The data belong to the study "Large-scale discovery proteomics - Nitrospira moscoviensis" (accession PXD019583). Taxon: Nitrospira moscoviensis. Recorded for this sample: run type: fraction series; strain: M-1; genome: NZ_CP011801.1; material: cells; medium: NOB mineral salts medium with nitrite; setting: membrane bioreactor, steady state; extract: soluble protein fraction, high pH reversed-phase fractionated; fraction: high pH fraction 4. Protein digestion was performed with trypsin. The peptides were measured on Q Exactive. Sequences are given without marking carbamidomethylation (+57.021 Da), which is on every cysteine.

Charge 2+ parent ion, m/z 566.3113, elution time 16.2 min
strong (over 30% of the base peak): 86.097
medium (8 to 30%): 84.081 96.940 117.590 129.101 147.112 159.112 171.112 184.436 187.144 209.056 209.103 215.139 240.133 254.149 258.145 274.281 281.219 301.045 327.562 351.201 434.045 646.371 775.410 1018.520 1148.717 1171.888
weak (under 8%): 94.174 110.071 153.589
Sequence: IGSVEVRPM[Oxidation]K
Probability correct: 99%
Alternative assignments: none
Monoisotopic mass: 1130.6118 Da; Protein: YCII-related domain-containing protein (NITMOv2_0457, A0A0K2G7F8); Position in protein: 104-113; Neutral mass: 1130.608 Da; Stretches of unproven order: V6-M9
Ions assigned: immonium K-17 84.081 | immonium L/I 86.097 | y1-18 129.101 | y1 147.112 | b2 171.112 | b3-18 240.133 | b3 258.145 | y5 646.371 | y6 775.410 | y9 1018.520